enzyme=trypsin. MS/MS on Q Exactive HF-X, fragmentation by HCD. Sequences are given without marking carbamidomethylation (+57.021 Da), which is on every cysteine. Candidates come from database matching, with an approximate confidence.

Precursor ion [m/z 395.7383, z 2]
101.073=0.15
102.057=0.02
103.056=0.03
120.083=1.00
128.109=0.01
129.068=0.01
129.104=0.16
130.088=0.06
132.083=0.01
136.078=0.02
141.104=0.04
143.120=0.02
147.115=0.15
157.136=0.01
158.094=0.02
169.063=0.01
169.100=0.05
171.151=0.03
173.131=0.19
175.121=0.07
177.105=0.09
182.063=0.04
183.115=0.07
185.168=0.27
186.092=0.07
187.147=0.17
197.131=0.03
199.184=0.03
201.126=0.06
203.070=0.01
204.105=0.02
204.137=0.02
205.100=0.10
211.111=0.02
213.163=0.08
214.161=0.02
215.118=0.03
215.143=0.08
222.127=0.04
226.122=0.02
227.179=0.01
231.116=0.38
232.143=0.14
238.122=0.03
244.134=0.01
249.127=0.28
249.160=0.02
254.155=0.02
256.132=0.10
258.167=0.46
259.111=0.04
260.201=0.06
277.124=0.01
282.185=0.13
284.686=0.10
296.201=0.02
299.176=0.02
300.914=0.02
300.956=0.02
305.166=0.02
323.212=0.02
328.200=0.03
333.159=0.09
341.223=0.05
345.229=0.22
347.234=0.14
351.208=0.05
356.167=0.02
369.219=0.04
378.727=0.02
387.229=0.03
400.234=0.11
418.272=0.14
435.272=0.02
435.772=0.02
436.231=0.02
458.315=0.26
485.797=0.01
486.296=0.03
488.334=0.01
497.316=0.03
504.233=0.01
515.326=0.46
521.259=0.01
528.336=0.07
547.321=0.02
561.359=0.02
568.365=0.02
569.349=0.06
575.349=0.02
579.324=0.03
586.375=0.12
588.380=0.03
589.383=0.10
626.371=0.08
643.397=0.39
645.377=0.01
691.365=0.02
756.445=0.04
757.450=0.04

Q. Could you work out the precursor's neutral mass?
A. In daltons, 789.462, from (m/z − 1.00728) × 2.

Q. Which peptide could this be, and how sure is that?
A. FGQILGR
Chance of being right: 0.99

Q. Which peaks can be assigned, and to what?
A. {"101.073": "Q immonium", "120.083": "F immonium", "158.094": "y1-NH3", "175.121": "y1", "177.105": "a2", "205.100": "b2", "215.118": "y2-NH3", "232.143": "y2", "299.176": "int(GQI)", "305.166": "a3", "328.200": "y3-NH3", "333.159": "b3", "345.229": "y3", "458.315": "y4", "569.349": "y5-NH3", "586.375": "y5", "626.371": "y6-NH3", "643.397": "y6"}

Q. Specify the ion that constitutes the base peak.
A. Identity of m/z 120.083: F immonium - the immonium ion of phenylalanine.

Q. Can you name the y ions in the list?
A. y1, y2, y3, y4, y5 and y6.

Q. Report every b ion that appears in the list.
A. b2 and b3.